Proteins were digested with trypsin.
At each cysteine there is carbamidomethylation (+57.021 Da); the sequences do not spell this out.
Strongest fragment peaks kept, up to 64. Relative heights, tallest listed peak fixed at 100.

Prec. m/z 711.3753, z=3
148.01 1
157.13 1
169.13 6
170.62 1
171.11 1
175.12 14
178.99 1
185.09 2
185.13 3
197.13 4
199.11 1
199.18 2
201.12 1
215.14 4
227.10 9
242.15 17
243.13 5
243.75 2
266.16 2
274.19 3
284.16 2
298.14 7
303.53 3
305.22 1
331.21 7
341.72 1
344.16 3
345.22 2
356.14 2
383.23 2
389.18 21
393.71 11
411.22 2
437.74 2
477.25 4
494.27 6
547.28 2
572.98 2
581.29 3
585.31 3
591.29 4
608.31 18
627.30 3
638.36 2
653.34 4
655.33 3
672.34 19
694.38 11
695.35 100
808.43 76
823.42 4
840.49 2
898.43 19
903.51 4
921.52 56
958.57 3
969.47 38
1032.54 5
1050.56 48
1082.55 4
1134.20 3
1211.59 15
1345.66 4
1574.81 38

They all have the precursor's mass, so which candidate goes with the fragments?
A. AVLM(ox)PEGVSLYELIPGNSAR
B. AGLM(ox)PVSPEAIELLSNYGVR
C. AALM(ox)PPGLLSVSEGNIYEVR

AGLM(ox)PVSPEAIELLSNYGVR, candidate B. The matched b and y ions number 2 for A, 17 for B and 2 for C.

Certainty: firm
Annotated peaks:
157.13 → internal-AI-CO
169.13 → internal-PV-CO
171.11 → internal-GL
175.12 → y1+
185.09 → internal-SP
185.13 → internal-AI
197.13 → internal-PV
199.11 → internal-PE-CO
201.12 → internal-LS
215.14 → internal-IE-CO
227.10 → internal-PE
242.15 → b3+
243.13 → internal-IE
274.19 → y2+
284.16 → internal-PVS
298.14 → internal-PEA
331.21 → y3+
344.16 → internal-M(ox)PV
389.18 → b4+
411.22 → internal-PEAI
477.25 → y4-NH3+
494.27 → y4+
581.29 → internal-PVSPEA
585.31 → b6+
591.29 → y5-NH3+
608.31 → y5+
672.34 → b7+
695.35 → y6+
808.43 → y7+
898.43 → b9+
903.51 → y8-H2O+
921.52 → y8+
969.47 → b10+
1032.54 → y9-H2O+
1050.56 → y9+
1082.55 → b11+
1211.59 → b12+